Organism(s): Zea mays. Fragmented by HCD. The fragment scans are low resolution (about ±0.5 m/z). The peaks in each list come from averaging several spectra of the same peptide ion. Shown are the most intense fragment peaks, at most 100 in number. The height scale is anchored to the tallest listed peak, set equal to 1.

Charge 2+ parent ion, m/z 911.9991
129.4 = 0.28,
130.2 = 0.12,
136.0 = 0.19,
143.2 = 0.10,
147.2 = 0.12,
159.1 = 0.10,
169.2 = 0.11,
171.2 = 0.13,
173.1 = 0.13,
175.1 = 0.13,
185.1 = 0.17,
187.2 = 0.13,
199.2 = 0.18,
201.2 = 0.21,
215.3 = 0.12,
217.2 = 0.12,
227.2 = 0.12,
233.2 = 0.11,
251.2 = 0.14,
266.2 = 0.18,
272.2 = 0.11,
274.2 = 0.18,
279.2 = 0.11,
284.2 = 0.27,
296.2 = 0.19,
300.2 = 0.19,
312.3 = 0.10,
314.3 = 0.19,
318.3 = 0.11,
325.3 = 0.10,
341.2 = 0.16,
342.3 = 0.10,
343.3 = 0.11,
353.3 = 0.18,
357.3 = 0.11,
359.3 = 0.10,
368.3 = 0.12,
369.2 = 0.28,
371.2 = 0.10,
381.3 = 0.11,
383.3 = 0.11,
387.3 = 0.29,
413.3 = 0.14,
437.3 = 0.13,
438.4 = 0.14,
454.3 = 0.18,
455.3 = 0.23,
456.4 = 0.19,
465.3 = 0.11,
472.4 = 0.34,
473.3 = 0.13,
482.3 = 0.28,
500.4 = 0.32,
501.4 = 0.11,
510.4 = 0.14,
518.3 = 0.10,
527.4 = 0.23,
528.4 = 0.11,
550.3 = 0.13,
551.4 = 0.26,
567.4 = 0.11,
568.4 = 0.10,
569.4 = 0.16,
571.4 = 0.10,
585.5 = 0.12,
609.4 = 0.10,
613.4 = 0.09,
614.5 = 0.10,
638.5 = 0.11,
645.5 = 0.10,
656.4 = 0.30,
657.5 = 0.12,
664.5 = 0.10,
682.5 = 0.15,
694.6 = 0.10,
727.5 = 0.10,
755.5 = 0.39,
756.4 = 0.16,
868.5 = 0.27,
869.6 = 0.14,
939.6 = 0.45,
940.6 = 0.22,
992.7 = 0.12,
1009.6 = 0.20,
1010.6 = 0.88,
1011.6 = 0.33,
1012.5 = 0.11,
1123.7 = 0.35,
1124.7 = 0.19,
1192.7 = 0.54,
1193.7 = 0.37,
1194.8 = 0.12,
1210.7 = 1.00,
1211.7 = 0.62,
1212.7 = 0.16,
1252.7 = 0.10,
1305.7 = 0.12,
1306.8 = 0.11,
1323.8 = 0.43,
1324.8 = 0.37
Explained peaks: 147.2 (y1) | 284.2 (y2) | 413.3 (y3) | 527.4 (y4) | 656.4 (y5) | 755.5 (y6) | 868.5 (y7) | 939.6 (y8) | 1010.6 (y9) | 1123.7 (y10) | 1210.7 (y11) | 1323.8 (y12) | 171.2 (b2) | 300.2 (b3) | 387.3 (b4) | 500.4 (b5) | 613.4 (b6) | 266.2 (y2-18) | 369.2 (b4-18) | 482.3 (b5-18) | 682.5 (b7-18) | 143.2 (a2) | 272.2 (a3) | 359.3 (a4) | 472.4 (a5) | 585.5 (a6) | 501.4 (b5 M+1) | 528.4 (y4 M+1) | 657.5 (y5 M+1) | 756.4 (y6 M+1) | 869.6 (y7 M+1) | 940.6 (y8 M+1) | 1011.6 (y9 M+1) | 1124.7 (y10 M+1) | 1211.7 (y11 M+1) | 1324.8 (y12 M+1)
Assignment: LGESLISLAAIVENEHK
Conf.: 99%
Not ruled out: none
Chemical formula: C80H135N21O27; Bond coverage: 15 of 16; Order not fixed by the main ion series: L1-G2